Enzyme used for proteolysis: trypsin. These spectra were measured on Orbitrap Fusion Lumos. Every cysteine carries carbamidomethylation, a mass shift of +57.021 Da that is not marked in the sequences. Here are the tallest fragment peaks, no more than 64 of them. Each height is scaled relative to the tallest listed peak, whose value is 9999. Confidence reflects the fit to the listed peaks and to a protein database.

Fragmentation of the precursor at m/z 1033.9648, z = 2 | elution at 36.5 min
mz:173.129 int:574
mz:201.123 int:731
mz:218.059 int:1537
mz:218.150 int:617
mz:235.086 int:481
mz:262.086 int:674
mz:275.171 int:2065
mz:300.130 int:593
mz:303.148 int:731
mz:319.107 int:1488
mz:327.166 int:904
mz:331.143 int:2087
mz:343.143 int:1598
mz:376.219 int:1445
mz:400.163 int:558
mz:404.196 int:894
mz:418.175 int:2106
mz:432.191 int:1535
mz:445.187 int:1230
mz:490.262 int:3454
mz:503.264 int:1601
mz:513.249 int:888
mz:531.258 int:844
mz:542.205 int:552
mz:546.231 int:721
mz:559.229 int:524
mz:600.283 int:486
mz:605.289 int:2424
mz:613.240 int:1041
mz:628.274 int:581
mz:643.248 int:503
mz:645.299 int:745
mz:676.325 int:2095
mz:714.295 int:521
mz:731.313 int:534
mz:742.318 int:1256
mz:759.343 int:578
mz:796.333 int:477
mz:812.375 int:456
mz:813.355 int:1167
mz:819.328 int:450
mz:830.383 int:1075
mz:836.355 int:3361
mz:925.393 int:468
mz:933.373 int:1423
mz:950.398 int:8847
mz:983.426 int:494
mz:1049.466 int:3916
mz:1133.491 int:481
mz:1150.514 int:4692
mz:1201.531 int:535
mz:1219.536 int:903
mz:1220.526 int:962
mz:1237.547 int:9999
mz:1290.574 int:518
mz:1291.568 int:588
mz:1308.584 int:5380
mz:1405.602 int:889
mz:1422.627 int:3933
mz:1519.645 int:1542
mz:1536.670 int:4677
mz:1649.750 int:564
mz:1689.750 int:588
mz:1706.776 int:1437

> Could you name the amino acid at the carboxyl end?
Lysine, K.

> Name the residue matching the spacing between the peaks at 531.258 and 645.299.
The gap is 114.041, which matches asparagine (N), residue mass 114.043.

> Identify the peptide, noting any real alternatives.
VTCGLNNASTVNCADNTGAK, confident

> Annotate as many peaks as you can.
218.150 -> y2, 275.171 -> y3, 376.219 -> y4, 490.262 -> y5, 605.289 -> y6, 676.325 -> y7, 836.355 -> y8, 950.398 -> y9, 1049.466 -> y10, 1150.514 -> y11, 1237.547 -> y12, 1308.584 -> y13, 1422.627 -> y14, 1536.670 -> y15, 1649.750 -> y16, 1706.776 -> y17, 201.123 -> b2, 418.175 -> b4, 531.258 -> b5, 645.299 -> b6, 759.343 -> b7, 830.383 -> b8, 819.328 -> y8-NH3, 933.373 -> y9-NH3, 1133.491 -> y11-NH3, 1219.536 -> y12-H2O, 1220.526 -> y12-NH3, 1290.574 -> y13-H2O, 1291.568 -> y13-NH3, 1405.602 -> y14-NH3, 1519.645 -> y15-NH3, 1689.750 -> y17-NH3, 925.393 -> y18-NH3++, 343.143 -> b3-H2O, 400.163 -> b4-H2O, 513.249 -> b5-H2O, 628.274 -> b6-NH3, 742.318 -> b7-NH3, 812.375 -> b8-H2O, 813.355 -> b8-NH3, 173.129 -> a2, 503.264 -> a5, 218.059 -> int(CG), 262.086 -> int(TC), 300.130 -> int(NNA), 319.107 -> int(TCG), 331.143 -> int(CGL), 432.191 -> int(TCGL), 445.187 -> int(CGLN)